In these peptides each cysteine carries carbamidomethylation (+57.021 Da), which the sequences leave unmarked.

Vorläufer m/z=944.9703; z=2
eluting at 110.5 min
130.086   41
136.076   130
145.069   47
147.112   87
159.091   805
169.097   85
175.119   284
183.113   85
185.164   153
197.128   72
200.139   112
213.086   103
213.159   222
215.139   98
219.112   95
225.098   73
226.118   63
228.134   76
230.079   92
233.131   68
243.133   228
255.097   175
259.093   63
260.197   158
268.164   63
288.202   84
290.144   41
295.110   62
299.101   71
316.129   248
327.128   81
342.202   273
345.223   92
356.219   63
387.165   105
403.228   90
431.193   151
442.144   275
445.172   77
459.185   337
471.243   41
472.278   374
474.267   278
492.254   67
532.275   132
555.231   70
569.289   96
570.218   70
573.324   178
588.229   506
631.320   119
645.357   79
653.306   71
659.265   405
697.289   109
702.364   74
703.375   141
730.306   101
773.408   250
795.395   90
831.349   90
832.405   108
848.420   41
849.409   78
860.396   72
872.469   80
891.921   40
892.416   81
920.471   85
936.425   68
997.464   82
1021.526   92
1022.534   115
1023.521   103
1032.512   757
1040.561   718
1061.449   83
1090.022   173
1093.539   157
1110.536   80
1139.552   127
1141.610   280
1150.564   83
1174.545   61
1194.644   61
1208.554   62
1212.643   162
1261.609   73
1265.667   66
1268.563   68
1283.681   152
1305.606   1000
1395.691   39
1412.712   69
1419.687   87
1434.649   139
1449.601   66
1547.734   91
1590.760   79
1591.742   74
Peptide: VLELEPDNFEATNELR
Est. probability: 0.99
PTMs: none
Theoretical neutral mass: 1887.9214 Da
Precursor error: +2.4 ppm
Bond coverage: 8 of 15
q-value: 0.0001
Species: Mus musculus
Observed mass: 1887.926 Da
Residues the ladder does not order: V1-L2, D7-E10, A11-E14
Peak labels:
175.119 → y1
185.164 → a2
213.159 → b2
288.202 → y2
342.202 → b3
653.306 → y11++
703.375 → y6
1208.554 → y10
1305.606 → y11
1434.649 → y12
1547.734 → y13

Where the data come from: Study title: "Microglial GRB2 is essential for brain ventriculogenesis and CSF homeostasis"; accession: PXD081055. The sample originates from Mus musculus. Conditions of this sample: material: whole brain; genotype: wild type (Grb2 fl/fl control). Proteins were subjected to digestion with trypsin. Instrument: Q Exactive Plus, HCD.